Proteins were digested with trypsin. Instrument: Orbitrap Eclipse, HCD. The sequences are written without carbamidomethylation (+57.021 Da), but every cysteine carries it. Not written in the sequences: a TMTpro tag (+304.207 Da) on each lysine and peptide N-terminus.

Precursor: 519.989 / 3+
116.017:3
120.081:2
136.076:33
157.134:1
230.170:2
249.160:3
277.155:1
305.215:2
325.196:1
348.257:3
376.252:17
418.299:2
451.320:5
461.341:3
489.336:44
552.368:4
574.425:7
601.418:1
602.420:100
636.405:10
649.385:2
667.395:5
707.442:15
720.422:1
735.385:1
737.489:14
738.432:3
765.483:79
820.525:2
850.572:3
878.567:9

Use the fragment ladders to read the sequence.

The 3+ precursor ion, m/z 519.989, has neutral mass 1556.945 Da.

y ladder, starting at 19.018 for water plus a proton, read from the C-terminus:
y1 451.320: +432.302 = K(+304.21)
y2 552.368: +101.048 = T
y3 667.395: +115.027 = D
y4 738.432: +71.037 = A
From the last y ion to the intact peptide (MH+): 819.52 = a gap that this step does not resolve

In the b series, reading runs from the N-terminus and begins at a proton (1.007):
b1 418.299: +417.292 = L/I with the terminal +304.21
b2 489.336: +71.037 = A
b3 636.405: +147.069 = F
b4 707.442: +71.037 = A
b5 820.525: +113.083 = L/I

Record: peptide LAFALADTK, matched; mass 1556.942 Da, calculated. Caveat: nothing in these steps tells L from I.

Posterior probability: 99%
Peak labels:
mz,ion
120.081,imm F
305.215,tag ion
325.196,y3-18^2
418.299,b1
451.320,y1
461.341,a2
489.336,b2
552.368,y2
636.405,b3
649.385,y3-18
667.395,y3
707.442,b4
720.422,y4-18
738.432,y4
820.525,b5